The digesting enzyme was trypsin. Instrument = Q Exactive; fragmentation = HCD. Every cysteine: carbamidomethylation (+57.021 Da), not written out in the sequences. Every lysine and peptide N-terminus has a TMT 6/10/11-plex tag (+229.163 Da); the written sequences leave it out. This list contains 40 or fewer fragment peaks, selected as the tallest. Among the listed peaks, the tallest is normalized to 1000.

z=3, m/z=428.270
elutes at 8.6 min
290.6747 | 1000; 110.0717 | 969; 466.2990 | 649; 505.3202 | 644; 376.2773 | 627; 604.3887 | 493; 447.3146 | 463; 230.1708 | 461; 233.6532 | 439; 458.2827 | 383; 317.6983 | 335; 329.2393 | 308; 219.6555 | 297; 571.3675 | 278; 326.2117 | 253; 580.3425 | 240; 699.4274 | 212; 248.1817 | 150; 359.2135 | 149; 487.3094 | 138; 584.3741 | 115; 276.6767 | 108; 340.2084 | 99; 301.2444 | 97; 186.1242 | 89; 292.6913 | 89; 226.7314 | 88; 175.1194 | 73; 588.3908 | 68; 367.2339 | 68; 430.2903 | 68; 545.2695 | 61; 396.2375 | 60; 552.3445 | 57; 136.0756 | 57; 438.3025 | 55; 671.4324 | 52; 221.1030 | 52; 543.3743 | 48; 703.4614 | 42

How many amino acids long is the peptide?
The peptide is 7 residues long.

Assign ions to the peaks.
[(110.0717, "H immonium"), (230.1708, "tag ion"), (233.6532, "b2 2+"), (290.6747, "b3 2+"), (301.2444, "a1"), (329.2393, "b1"), (340.2084, "b4 2+"), (376.2773, "y1"), (438.3025, "a2"), (466.2990, "b2"), (487.3094, "y2-H2O"), (505.3202, "y2"), (552.3445, "a3"), (580.3425, "b3"), (604.3887, "y3"), (703.4614, "y4")]

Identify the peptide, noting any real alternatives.
1. VHNVVEK, confident, 99%

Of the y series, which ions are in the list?
y1, y2, y3 and y4.

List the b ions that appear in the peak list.
b1, b2, b3 and b4.